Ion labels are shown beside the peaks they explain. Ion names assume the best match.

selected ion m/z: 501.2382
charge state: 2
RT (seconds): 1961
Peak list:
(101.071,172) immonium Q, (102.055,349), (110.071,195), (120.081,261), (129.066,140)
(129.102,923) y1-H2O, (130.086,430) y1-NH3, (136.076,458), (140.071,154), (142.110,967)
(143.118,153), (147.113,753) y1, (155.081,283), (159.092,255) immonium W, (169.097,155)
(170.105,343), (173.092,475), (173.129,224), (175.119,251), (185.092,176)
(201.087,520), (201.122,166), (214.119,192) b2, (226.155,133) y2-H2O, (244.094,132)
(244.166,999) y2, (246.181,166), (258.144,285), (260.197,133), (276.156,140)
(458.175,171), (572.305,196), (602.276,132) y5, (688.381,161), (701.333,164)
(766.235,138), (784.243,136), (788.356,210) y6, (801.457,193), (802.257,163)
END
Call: VNWDQDPK
Confidence: 98%
Modified residues: none | Chemical formula: C44H64N12O15 | Theoretical neutral mass: 1000.4614 Da | Explained intensity: 36% | Protein: Receptor-interacting serine/threonine-protein kinase 3 (RIPK3, Q9Y572) | Protein positions: 82-89 | Order taken from the database: V1-N2, D4-D6

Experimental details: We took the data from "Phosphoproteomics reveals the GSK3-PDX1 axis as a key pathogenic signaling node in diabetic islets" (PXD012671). Species listed for the study: Homo sapiens and Mus musculus. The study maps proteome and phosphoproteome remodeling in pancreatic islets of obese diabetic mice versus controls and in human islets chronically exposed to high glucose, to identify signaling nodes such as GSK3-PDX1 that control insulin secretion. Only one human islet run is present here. Sample conditions: material: pancreatic islets. The peptides come from proteins digested with trypsin. MS/MS on Q Exactive, fragmentation by HCD.